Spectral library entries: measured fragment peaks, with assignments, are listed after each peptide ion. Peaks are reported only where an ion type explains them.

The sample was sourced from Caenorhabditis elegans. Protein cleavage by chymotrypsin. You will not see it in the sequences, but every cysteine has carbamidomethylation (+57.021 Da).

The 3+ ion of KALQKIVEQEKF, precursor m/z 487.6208
294.182[999] "y2"
166.087[927] "y1"
569.378[904] "b5"
779.395[887] "y6"
680.326[711] "y5"
424.257[705] "b4-NH3"
183.113[533] "b2-NH3"
662.315[417] "y5-H2O"
892.478[378] "y7"
654.467[374] "a6"
664.452[305] "b6-H2O"
552.352[299] "b5-NH3"
1020.574[299] "y8"
423.225[291] "y3"
313.224[289] "b3"
368.194[286] "int QEK-H2O"
533.270[275] "y4-H2O"
483.331[269] "int LQKI"
405.214[254] "y3-H2O"
200.140[247] "b2"
370.246[244] "int LQK"
551.284[240] "y4"
313.188[239] "int ALQ"
212.140[232] "b4-H2O^2"
369.141[200] "int EQE-H2O"
682.462[199] "b6"
761.382[174] "y6-H2O"
182.129[169] "b2-H2O"
386.205[162] "int QEK"
387.152[161] "int EQE"
1332.753[159] "y11"
277.155[157] "y2-NH3"
341.735[147] "b6^2"
781.530[128] "b7"
Probability: 99%